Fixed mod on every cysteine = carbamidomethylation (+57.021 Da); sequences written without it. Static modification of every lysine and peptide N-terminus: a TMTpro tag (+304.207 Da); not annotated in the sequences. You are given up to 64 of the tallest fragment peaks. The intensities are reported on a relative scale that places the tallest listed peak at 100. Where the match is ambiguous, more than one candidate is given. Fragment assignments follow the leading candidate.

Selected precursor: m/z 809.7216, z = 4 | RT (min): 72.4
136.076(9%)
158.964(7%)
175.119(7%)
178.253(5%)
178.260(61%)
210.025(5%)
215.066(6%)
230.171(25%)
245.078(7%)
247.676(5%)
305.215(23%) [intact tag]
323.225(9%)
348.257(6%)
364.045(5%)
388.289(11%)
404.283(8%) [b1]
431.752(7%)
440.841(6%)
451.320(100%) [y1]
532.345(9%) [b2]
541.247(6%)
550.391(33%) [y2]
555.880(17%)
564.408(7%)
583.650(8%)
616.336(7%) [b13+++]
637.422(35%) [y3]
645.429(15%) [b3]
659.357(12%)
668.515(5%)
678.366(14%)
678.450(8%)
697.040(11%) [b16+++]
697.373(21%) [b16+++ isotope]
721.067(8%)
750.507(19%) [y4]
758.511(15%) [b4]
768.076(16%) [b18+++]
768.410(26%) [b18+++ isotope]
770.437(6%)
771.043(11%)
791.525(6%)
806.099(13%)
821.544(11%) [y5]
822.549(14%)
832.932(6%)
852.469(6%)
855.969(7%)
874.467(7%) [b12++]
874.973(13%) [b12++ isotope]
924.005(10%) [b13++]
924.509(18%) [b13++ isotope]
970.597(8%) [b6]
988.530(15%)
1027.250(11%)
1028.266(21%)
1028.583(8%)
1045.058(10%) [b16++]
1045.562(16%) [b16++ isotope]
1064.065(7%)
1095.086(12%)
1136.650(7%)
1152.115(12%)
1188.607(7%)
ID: VQLLPDHREPEEVQGGVNIALSVK
Certainty: 0.90
Modified residues: only the fixed ones | Precursor mass error: +10.8 ppm | Share of listed intensity explained: 50% | Bonds covered: 14 of 23 | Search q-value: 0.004 | Protein's organism: Mus musculus

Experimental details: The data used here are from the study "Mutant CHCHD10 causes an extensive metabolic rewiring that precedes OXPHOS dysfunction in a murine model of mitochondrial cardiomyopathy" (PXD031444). The origin of the sample is Mus musculus. Sample details: material: heart. The digesting enzyme was trypsin. Fragmentation was carried out by HCD, with Orbitrap Fusion Lumos as the instrument.